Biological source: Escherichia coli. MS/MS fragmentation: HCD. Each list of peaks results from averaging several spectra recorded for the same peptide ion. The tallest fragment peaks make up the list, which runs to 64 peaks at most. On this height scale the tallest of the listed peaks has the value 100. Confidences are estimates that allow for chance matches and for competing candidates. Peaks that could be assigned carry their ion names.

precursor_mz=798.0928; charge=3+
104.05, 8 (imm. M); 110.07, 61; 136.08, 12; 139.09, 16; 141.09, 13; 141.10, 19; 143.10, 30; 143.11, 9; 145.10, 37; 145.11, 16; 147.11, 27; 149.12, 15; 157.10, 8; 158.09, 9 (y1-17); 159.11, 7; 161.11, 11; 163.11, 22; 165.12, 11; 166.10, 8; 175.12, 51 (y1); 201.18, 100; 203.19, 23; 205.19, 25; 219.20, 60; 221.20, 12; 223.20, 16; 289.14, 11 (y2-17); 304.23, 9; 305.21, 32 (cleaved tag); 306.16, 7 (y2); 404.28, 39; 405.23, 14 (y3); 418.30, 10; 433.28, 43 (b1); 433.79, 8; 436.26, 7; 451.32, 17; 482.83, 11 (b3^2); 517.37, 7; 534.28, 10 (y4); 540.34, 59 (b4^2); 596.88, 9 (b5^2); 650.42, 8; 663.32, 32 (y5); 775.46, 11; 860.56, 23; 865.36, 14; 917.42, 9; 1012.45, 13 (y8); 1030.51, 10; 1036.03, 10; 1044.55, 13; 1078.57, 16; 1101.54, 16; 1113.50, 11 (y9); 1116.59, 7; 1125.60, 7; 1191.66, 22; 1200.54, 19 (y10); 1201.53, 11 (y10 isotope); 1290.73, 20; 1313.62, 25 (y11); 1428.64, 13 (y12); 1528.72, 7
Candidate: [iTRAQ8plex]-QK[iTRAQ8plex]VDLSTFSDEEVMR
Assignment confidence: 0.99
PTMs: an iTRAQ 8-plex tag on the N-terminus and an iTRAQ 8-plex tag on K2 | Formula: C89[13C]14H170N26[15N]2O34S | Share of listed intensity explained: 32% | Backbone bonds with an ion: 11 of 14 | From protein: DNA-directed RNA polymerase subunit beta (rpoB, P0A8V2) | Residues: 1157-1171 | Taxon: Escherichia coli | Order not fixed by the main ion series: K2-V3, F8-D10